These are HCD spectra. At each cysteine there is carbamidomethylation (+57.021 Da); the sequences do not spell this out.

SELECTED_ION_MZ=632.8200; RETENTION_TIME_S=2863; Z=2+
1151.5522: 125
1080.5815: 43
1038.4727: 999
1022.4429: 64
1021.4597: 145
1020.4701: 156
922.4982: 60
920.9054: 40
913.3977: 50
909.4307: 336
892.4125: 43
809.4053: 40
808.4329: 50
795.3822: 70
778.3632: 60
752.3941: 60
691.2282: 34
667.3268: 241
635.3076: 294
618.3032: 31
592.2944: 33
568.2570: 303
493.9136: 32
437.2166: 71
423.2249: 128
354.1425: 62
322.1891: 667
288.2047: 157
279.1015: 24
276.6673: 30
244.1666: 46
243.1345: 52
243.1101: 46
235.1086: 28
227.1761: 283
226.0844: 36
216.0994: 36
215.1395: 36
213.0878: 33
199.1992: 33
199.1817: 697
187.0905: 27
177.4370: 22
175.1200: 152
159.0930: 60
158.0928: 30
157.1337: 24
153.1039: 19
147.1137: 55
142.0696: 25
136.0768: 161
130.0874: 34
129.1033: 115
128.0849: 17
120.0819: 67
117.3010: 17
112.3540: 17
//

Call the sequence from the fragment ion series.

For precursor m/z 632.8200 and charge 2+: neutral mass 1263.625 Da.

In the y series, reading runs from the C-terminus and begins at water plus a proton (19.018):
y1 175.1200: +156.1022 = R
y2 322.1891: +147.0691 = F
y3 437.2166: +115.0275 = D
y4 568.2570: +131.0404 = M
y5 667.3268: +99.0698 = V
y6 795.3822: +128.0554 = Q
y7 909.4307: +114.0485 = N
y8 1038.4727: +129.0420 = E
y9 1151.5522: +113.0795 = L/I
Whole peptide (MH+) minus the last y ion: 113.08 = L/I

Peptide match IIENQVMDFR; calc. mass 1263.628 Da. Caveat: nothing in these steps tells L from I.

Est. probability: 0.90
Annotated peaks: y1+ (175.1200); y2+ (322.1891); y3+ (437.2166); y4+ (568.2570); y5+ (667.3268); y6+ (795.3822); y7+ (909.4307); y8+ (1038.4727); y9+ (1151.5522); b2+ (227.1761); y1-NH3+ (158.0928); y6-NH3+ (778.3632); y8-H2O+ (1020.4701); a2+ (199.1817); IE-CO internal (215.1395); NQ internal (243.1101); IE internal (243.1345); imm F (120.0819)